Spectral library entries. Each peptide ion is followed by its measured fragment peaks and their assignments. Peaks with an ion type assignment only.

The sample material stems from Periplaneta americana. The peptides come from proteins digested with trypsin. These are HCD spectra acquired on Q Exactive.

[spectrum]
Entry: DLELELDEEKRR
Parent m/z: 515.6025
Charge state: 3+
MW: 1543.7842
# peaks
175.119:15 <y1+>
201.124:100 <a2+>
229.118:28 <b2+>
359.205:30 <y5++>
416.717:4 <y6++>
473.258:31 <y7++>
537.780:20 <y8++>
585.808:6 <y9-NH3++>
594.324:73 <y9++>
649.835:21 <y10-H2O++>
658.845:100 <y10++>
Match confidence: almost certain, 99%

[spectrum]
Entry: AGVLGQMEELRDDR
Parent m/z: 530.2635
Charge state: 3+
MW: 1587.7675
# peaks
101.071:4 <a2+>
112.087:1 <immonium R-NH3>
129.066:6 <b2+>
175.119:27 <y1+>
186.088:4 <internal GQ>
200.139:4 <a3+>
228.135:32 <b3+>
290.146:44 <y2+>
299.173:3 <internal LGQ>
313.225:4 <a4+>
337.684:5 <y5++>
341.220:1 <b4+>
402.206:3 <y6++>
405.175:3 <y3+>
466.727:4 <y7++>
532.245:10 <y8++>
587.764:4 <y9-NH3++>
596.275:8 <y9++>
616.277:3 <y10-NH3++>
624.787:100 <y10++>
657.339:1 <b7+>
672.318:1 <y11-H2O++>
672.819:3 <y11-NH3++>
681.329:71 <y11++>
730.861:7 <y12++>
759.370:8 <y13++>
759.876:9 <y13++ isotope>
1046.451:3 <y8-NH3+>
1231.536:1 <y10-NH3+>
Match confidence: almost certain, 99%

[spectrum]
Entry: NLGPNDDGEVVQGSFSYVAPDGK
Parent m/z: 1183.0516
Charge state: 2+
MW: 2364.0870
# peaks
129.103:2 <y1-H2O+>
136.076:1 <immonium Y>
186.125:2 <y2-H2O+>
200.140:8 <a2+>
204.135:23 <y2+>
212.104:1 <internal PN>
213.088:1 <internal PD>
228.135:8 <b2+>
269.125:1 <internal GPN>
270.111:2 <internal PDG>
285.159:1 <b3+>
301.152:1 <y3-H2O+>
319.162:17 <y3+>
327.131:2 <internal PND>
384.151:7 <internal GPND>
398.204:17 <y4-H2O+>
416.215:100 <y4+>
442.157:4 <internal PNDD>
469.240:7 <y5-H2O+>
487.252:54 <y5+>
499.180:7 <internal PNDDG>
586.320:14 <y6+>
594.247:5 <b6-NH3+>
628.221:1 <internal PNDDGE>
709.280:6 <b7-NH3+>
749.384:7 <y7+>
766.304:4 <b8-NH3+>
836.427:8 <y8+>
895.346:4 <b9-NH3+>
912.368:2 <b9+>
983.489:3 <y9+>
994.414:6 <b10-NH3+>
1011.426:4 <b10+>
1040.969:6 <y20++>
1060.983:1 <y21-NH3++>
1069.474:6 <y21++>
1092.492:2 <b11-H2O+>
1093.467:3 <b11-NH3+>
1110.501:2 <b11+>
1127.545:19 <y11+>
1238.577:10 <b12+>
1255.599:12 <y12+>
1354.667:16 <y13+>
1453.735:9 <y14+>
1639.795:8 <y16+>
Match confidence: almost certain, 99%

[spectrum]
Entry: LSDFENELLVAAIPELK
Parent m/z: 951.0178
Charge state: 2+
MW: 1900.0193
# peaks
120.081:6 <immonium F>
129.102:2 <y1-H2O+>
147.113:2 <y1+>
173.129:1 <a2+>
183.114:1 <b2-H2O+>
201.123:2 <b2+>
227.103:7 <internal PE>
235.108:2 <internal DF-CO>
242.150:1 <internal VAA>
242.186:2 <y2-H2O+>
244.093:1 <internal EN>
256.164:2 <internal AAI>
260.197:16 <y2+>
263.103:2 <internal DF>
277.118:4 <internal FE>
298.139:5 <b3-H2O+>
316.149:10 <b3+>
339.167:1 <internal NEL-H2O>
340.186:12 <internal IPE>
350.132:2 <internal SDF>
355.234:2 <internal LVAA>
357.175:1 <internal NEL>
389.241:1 <y3+>
392.147:1 <internal DFE>
435.221:5 <a4+>
463.216:2 <b4+>
479.178:2 <internal SDFE>
486.292:100 <y4+>
574.243:1 <b5-H2O+>
592.256:4 <b5+>
599.378:8 <y5+>
670.414:11 <y6+>
689.274:4 <b6-NH3+>
741.449:32 <y7+>
818.323:7 <b7-NH3+>
835.341:7 <b7+>
840.522:23 <y8+>
930.417:2 <b8-H2O+>
931.395:5 <b8-NH3+>
948.413:6 <b8+>
953.605:23 <y9+>
1044.484:2 <b9-NH3+>
1061.498:4 <b9+>
1066.685:14 <y10+>
1195.711:5 <y11+>
1309.769:10 <y12+>
1438.788:6 <y13+>
Match confidence: almost certain, 99%